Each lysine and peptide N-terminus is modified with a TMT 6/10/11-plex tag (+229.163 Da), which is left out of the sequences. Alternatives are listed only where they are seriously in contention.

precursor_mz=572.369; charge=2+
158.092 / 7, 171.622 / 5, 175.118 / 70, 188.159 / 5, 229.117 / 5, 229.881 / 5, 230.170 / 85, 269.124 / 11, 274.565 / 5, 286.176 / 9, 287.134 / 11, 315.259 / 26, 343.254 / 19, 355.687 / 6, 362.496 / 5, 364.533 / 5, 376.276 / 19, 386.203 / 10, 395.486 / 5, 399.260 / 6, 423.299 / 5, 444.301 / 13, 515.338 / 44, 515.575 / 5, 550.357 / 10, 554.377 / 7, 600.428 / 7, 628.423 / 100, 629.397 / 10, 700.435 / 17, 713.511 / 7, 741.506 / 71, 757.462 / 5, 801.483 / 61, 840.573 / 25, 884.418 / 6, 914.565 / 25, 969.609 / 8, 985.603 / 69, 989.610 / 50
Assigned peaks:
y1-NH3	158.092
y1	175.118
int VE	229.117
whole tag	230.170
int TAL	286.176
y2-NH3	287.134
a1	315.259
b1	343.254
y3-NH3	386.203
int TALI	399.260
b2	444.301
b3	515.338
a4	600.428
b4	628.423
y5	629.397
y6	700.435
a5	713.511
b5	741.506
y7	801.483
b6	840.573
b7	969.609
Peptide: ITALIVER - confident
PTMs: only the fixed ones
Monoisotopic mass: 1142.7226 Da
Intensity explained: 71%
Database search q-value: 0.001

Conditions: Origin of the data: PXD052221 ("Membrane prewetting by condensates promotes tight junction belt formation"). Species: Canis lupus familiaris. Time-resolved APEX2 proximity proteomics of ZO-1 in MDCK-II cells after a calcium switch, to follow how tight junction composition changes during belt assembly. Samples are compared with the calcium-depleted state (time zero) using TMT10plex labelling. Conditions of this sample: strain: MDCK-II. Digest: trypsin. Acquired on Orbitrap Fusion Lumos.